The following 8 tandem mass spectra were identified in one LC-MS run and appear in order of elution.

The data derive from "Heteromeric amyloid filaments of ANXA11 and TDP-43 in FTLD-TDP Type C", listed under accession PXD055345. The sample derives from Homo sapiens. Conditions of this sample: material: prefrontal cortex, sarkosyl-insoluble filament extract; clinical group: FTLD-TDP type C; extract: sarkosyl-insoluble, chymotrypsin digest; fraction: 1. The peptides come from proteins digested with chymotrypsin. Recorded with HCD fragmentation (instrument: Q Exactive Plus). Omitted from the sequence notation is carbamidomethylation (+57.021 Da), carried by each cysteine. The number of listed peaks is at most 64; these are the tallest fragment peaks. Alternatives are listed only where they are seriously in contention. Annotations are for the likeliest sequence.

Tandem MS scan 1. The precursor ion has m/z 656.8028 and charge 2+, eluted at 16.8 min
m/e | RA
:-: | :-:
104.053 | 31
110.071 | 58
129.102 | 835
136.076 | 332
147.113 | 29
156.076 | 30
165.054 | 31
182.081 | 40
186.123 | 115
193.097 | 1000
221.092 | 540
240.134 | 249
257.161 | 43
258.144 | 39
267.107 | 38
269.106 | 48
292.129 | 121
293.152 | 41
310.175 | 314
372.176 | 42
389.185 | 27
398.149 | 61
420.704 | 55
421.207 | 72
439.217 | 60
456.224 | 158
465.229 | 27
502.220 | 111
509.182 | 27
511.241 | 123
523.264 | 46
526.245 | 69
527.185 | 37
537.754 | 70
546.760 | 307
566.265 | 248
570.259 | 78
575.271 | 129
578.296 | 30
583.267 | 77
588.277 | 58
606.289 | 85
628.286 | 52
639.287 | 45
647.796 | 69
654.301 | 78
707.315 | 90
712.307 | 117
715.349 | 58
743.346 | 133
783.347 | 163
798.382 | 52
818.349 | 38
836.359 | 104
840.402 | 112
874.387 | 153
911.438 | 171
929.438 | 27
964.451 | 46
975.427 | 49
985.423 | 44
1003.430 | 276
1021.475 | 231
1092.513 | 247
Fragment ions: 182.081 = y1 +Y | 310.175 = y2 +K | 439.217 = y3 +E | 570.259 = y4 +M | 707.315 = y5 +H | 836.359 = y6 +E | 964.451 = y7 +K | 1021.475 = y8 +G | 511.241 = y8^2+ | 1092.513 = y9 +A | 546.760 = y9^2+ | 628.286 = y10^2+ +Y | 221.092 = b2 +GY | 292.129 = b3 +A | 606.289 = b6 +GKE | 743.346 = b7 +H | 372.176 = b7^2+ | 874.387 = b8 +M | 1003.430 = b9 +E | 502.220 = b9^2+ | 566.265 = b10^2+ +K | 293.152 = y2-NH3 | 421.207 = y3-H2O | 818.349 = y6-H2O | 537.754 = y9-H2O^2+ | 588.277 = b6-H2O | 985.423 = b9-H2O | 193.097 = a2 | 578.296 = a6 | 715.349 = a7 | 647.796 = prec-H2O^2+ | 186.123 = int(GK) | 240.134 = int(KE-H2O) | 257.161 = int(AGK) | 258.144 = int(KE) | 267.107 = int(EH) | 269.106 = int(HM) | 389.185 = int(MEK) | 398.149 = int(EHM) | 526.245 = int(KEHM) | 104.053 = immonium M | 110.071 = immonium H | 136.076 = immonium Y
ID: GYAGKEHMEKY, high, 99%
Elemental formula: C58H85N15O18S
Organism: Homo sapiens
Order not shown by the fragments: none

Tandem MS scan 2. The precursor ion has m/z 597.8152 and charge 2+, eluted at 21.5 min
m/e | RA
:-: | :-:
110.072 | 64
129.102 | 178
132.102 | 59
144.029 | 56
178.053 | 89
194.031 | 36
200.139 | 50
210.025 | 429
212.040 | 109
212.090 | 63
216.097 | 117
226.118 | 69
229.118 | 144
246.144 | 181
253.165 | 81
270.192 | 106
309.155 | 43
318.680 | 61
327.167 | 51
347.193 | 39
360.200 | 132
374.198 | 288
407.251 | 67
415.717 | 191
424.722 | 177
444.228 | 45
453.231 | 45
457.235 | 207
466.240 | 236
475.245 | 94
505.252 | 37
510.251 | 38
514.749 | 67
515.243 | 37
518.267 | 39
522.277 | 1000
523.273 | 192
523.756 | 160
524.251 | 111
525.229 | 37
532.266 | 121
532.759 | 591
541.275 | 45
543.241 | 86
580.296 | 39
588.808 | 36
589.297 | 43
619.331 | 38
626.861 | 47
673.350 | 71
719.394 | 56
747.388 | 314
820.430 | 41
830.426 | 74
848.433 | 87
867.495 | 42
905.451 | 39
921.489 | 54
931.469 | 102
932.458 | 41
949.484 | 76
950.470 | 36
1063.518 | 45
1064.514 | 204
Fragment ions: 132.102 = y1 +L | 246.144 = y2 +N | 347.193 = y3 +T | 673.350 = y6 +PQT | 541.275 = y9^2+ +RHD | 270.192 = b2 +LR | 407.251 = b3 +H | 522.277 = b4 +D | 619.331 = b5 +P | 747.388 = b6 +Q | 374.198 = b6^2+ | 848.433 = b7 +T | 424.722 = b7^2+ | 949.484 = b8 +T | 475.245 = b8^2+ | 1063.518 = b9 +N | 532.266 = b9^2+ | 229.118 = y2-NH3 | 1064.514 = y9-NH3 | 532.759 = y9-NH3^2+ | 253.165 = b2-NH3 | 505.252 = b4-NH3 | 830.426 = b7-H2O | 415.717 = b7-H2O^2+ | 931.469 = b8-H2O | 932.458 = b8-NH3 | 466.240 = b8-H2O^2+ | 523.756 = b9-NH3^2+ | 719.394 = a6 | 921.489 = a8 | 588.808 = prec-H2O^2+ | 589.297 = prec-NH3^2+ | 216.097 = int(TN) | 226.118 = int(PQ) | 309.155 = int(PQT-H2O) | 327.167 = int(PQT) | 110.072 = immonium H
ID: LRHDPQTTNL, high, 99%
Elemental formula: C50H83N17O17
Organism: Homo sapiens
Order not shown by the fragments: none

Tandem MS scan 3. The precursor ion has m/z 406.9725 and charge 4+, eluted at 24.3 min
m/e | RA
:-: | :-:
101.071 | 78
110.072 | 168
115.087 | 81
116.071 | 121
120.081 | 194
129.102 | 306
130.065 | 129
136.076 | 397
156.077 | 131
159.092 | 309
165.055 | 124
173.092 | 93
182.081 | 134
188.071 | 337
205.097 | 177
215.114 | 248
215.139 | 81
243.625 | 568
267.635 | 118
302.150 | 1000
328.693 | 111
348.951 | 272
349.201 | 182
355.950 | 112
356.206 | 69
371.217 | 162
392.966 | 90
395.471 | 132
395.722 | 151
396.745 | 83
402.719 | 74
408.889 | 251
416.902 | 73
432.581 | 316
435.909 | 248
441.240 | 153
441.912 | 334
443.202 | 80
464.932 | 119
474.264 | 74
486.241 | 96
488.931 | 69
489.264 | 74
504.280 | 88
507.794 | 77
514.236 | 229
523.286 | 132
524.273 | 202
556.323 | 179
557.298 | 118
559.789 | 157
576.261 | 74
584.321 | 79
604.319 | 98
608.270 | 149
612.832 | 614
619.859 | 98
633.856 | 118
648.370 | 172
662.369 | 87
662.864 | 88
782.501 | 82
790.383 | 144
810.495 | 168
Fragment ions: 205.097 = y1 +W | 302.150 = y2 +P | 507.794 = y9^2+ | 556.323 = y10^2+ +P | 371.217 = y10^3+ | 504.280 = y14^3+ | 523.286 = y15^3+ +G | 443.202 = b5 | 514.236 = b6 +A | 612.832 = b13^2+ | 408.889 = b13^3+ | 662.369 = b14^2+ +V | 441.912 = b14^3+ | 474.264 = b15^3+ +P | 604.319 = b13-NH3^2+ | 486.241 = a6 | 402.719 = prec-NH3^4+ | 159.092 = immonium W
ID: GGDRGAPKRGSGKVPW, high, 99%
Elemental formula: C70H113N25O20
Organism: Homo sapiens
Order not shown by the fragments: D3-G5, K8-K13

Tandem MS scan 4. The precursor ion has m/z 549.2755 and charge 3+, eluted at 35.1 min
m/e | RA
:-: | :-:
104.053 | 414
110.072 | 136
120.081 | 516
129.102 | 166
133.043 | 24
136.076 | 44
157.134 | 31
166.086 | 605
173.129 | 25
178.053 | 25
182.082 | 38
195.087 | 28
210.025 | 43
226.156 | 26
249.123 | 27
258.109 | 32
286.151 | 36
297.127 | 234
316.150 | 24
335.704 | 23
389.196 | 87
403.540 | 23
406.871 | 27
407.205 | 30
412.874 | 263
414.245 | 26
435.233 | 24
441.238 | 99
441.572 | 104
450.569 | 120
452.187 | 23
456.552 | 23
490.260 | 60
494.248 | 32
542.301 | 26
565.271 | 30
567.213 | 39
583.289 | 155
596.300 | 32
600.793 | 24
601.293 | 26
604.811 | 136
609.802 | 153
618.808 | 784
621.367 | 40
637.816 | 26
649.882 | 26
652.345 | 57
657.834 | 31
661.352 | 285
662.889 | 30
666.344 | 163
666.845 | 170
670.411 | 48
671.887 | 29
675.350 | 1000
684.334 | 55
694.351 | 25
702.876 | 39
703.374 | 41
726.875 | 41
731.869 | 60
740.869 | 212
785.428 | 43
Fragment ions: 166.086 = y1 +F | 297.127 = y2 +M | 286.151 = b2 +RE | 414.245 = b3 +K | 542.301 = b4 +Q | 335.704 = b5^2+ +K | 785.428 = b6 +D | 490.260 = b8^2+ +GH | 583.289 = b10^2+ +GE | 618.808 = b11^2+ +A | 675.350 = b12^2+ +I | 740.869 = b13^2+ +M | 609.802 = b11-H2O^2+ | 666.344 = b12-H2O^2+ | 731.869 = b13-H2O^2+ | 195.087 = int(GH) | 258.109 = int(GEA) | 104.053 = immonium M | 110.072 = immonium H | 120.081 = immonium F | 666.845 = b12-H2O^2+ M+1
ID: REKQKDGHGEAIMF, high, 99%
Elemental formula: C70H112N22O22S
Organism: Homo sapiens
Order not shown by the fragments: R1-E2, G7-H8, G9-E10

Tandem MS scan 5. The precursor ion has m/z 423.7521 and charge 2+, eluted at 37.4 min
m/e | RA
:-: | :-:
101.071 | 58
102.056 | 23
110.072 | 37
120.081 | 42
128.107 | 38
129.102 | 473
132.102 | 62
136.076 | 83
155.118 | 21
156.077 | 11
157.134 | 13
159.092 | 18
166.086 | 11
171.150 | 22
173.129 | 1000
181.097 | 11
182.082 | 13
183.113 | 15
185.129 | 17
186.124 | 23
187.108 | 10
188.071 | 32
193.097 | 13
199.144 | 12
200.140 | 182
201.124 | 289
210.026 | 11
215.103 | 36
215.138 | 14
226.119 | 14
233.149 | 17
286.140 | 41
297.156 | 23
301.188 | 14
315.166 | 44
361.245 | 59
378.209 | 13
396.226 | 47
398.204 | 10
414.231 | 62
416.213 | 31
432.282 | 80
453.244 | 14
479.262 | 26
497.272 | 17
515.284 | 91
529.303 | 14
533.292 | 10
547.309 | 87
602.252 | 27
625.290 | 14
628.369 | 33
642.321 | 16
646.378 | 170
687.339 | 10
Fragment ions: 132.102 = y1 +L | 233.149 = y2 +T | 361.245 = y3 +K | 432.282 = y4 +A | 547.309 = y5 +D | 646.378 = y6 +V | 201.124 = b2 +TV | 215.138 = y2-H2O | 529.303 = y5-H2O | 628.369 = y6-H2O | 183.113 = b2-H2O | 173.129 = a2 | 171.150 = int(VV-CO) | 187.108 = int(VD-CO) | 199.144 = int(VV) | 200.140 = int(AK) | 215.103 = int(VD) | 286.140 = int(VDA) | 301.188 = int(AKT) | 315.166 = int(DAK) | 416.213 = int(DAKT)
ID: TVVDAKTL, fairly high, 90%
Elemental formula: C37H67N9O13
Organism: Homo sapiens
Order not shown by the fragments: T1-V2

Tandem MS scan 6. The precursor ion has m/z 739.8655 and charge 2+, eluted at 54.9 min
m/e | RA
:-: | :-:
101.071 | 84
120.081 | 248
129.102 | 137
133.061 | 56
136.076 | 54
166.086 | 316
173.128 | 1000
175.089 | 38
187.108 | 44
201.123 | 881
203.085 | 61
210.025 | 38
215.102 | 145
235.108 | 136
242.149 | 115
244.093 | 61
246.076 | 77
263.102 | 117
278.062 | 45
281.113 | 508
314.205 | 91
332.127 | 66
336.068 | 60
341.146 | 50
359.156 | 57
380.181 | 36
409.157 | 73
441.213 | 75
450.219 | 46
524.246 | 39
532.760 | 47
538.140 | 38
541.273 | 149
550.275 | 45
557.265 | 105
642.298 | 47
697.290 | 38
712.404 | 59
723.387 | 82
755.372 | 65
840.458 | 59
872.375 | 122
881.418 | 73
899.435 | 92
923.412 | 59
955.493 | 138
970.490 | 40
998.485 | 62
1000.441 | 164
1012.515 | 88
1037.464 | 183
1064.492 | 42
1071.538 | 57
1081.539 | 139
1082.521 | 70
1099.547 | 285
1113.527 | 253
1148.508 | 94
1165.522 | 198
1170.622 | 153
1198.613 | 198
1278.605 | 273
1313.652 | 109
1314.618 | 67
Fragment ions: 166.086 = y1 +F | 281.113 = y2 +D | 380.181 = y3 +V | 923.412 = y8 | 1037.464 = y9 +N | 1165.522 = y10 +Q | 1278.605 = y11 +I | 201.123 = b2 +TV | 314.205 = b3 +I | 712.404 = b6 +QNR | 840.458 = b7 +Q | 955.493 = b8 +D | 1012.515 = b9 +G | 1099.547 = b10 +S | 550.275 = b10^2+ | 1198.613 = b11 +V | 1313.652 = b12 +D | 263.102 = y2-H2O | 1081.539 = b10-H2O | 1082.521 = b10-NH3 | 541.273 = b10-H2O^2+ | 173.128 = a2 | 1170.622 = a11 | 187.108 = int(SV) | 215.102 = int(VD) | 242.149 = int(IQ) | 244.093 = int(QD) | 359.156 = int(DGSV) | 101.071 = immonium Q | 120.081 = immonium F
ID: TVIQNRQDGSVDF, high, 99%
Elemental formula: C62H99N19O23
Organism: Homo sapiens
Order not shown by the fragments: T1-V2

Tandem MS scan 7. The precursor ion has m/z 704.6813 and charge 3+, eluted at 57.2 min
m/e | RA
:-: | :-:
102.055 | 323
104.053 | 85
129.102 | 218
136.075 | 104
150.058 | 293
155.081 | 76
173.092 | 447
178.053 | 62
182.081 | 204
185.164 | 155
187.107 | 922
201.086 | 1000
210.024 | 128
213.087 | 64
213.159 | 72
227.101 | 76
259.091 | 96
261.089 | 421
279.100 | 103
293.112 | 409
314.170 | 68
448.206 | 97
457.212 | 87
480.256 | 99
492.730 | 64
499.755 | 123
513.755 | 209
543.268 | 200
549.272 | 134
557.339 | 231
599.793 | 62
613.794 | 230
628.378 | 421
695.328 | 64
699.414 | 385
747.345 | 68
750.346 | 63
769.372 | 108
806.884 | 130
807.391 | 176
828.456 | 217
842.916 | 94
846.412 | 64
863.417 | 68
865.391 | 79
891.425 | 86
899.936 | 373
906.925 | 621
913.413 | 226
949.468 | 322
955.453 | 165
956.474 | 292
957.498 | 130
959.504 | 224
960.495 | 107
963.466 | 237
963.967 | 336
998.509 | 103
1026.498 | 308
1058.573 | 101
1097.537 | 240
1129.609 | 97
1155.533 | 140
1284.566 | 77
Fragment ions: 187.107 = y2 +PA | 557.339 = y5 +TRI | 628.378 = y6 +A | 699.414 = y7 +A | 828.456 = y8 +E | 957.498 = y9 +E | 807.391 = y15^2+ | 842.916 = y16^2+ +A | 899.936 = y17^2+ +N | 956.474 = y18^2+ +I | 201.086 = b2 +AE | 314.170 = b3 +I | 955.453 = b9 | 1026.498 = b10 +A | 513.755 = b10^2+ | 1155.533 = b11 +E | 1284.566 = b12 +E | 906.925 = b17^2+ | 963.466 = b18^2+ +I | 891.425 = y17-NH3^2+ | 173.092 = a2 | 259.091 = int(EE) | 457.212 = int(NRAD) | 102.055 = immonium E | 963.967 = b18^2+ M+1
ID: AEINANRADAEEEAATRIPA, high, 99%
Elemental formula: C86H142N28O34
Organism: Homo sapiens
Order not shown by the fragments: A1-E2, N6-D9, T16-R17, P19-A20

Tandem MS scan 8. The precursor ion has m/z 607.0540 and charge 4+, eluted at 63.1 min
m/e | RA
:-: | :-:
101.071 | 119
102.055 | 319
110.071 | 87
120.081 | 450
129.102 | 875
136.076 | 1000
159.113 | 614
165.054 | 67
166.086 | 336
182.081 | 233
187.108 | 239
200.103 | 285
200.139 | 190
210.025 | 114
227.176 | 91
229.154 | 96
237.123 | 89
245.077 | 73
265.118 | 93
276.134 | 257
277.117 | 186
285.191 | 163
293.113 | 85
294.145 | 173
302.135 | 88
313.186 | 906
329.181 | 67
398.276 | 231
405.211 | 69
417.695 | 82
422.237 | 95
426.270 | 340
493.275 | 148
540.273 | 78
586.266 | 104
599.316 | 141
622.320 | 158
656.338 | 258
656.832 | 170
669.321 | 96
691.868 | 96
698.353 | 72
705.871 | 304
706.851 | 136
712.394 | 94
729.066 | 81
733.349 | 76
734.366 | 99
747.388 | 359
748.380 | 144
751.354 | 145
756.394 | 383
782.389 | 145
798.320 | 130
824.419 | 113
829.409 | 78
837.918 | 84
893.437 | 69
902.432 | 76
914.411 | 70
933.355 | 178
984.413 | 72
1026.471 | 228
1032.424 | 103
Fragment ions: 166.086 = y1 +F | 294.145 = y2 +Q | 422.237 = y3 +K | 493.275 = y4 +A | 622.320 = y5 +E | 751.354 = y6 +E | 914.411 = y7 +Y | 599.316 = b6 | 712.394 = b7 +L | 656.338 = b12^2+ | 705.871 = b13^2+ +V | 756.394 = b14^2+ +T | 837.918 = b15^2+ +Y | 902.432 = b16^2+ +E | 276.134 = y2-H2O | 277.117 = y2-NH3 | 405.211 = y3-NH3 | 733.349 = y6-H2O | 824.419 = b8-NH3 | 747.388 = b14-H2O^2+ | 829.409 = b15-NH3^2+ | 893.437 = b16-H2O^2+ | 329.181 = int(EAK) | 101.071 = immonium Q | 102.055 = immonium E | 120.081 = immonium F | 136.076 = immonium Y
ID: IGNKADLEAQRDVTYEEAKQF, high, 99%
Elemental formula: C105H165N29O37
Organism: Homo sapiens
Order not shown by the fragments: I1-D6, E8-D12